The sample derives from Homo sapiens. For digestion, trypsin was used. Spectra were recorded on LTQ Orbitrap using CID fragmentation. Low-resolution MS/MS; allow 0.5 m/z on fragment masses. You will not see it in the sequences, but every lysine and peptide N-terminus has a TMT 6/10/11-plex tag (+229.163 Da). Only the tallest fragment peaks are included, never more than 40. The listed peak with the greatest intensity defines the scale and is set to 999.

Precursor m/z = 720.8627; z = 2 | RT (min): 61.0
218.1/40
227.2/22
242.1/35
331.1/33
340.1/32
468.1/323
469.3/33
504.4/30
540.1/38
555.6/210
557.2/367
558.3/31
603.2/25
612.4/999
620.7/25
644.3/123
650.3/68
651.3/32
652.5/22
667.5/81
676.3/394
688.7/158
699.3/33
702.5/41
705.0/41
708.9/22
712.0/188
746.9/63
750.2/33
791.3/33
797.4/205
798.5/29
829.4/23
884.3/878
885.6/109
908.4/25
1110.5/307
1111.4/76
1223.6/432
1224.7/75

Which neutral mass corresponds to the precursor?
The value is 1439.711 Da, the product of (m/z − 1.00728) and 2.

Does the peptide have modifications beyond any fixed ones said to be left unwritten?
The answer is no.

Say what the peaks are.
| m/z | ion |
|---|---|
| 218.1 | y2 |
| 331.1 | y3 |
| 557.2 | y5 |
| 644.3 | y6 |
| 791.3 | y7 |
| 650.3 | b4 |
| 797.4 | b5 |
| 884.3 | b6 |
| 1110.5 | b8 |
| 1223.6 | b9 |
| 712.0 | prec-H2O(2+) |
| 558.3 | y5 isotope |
| 651.3 | b4 isotope |
| 798.5 | b5 isotope |
| 1111.4 | b8 isotope |
| 1224.7 | b9 isotope |

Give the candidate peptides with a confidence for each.
FGSEFSPELQA
Confidence in the match: confident
Other candidates: none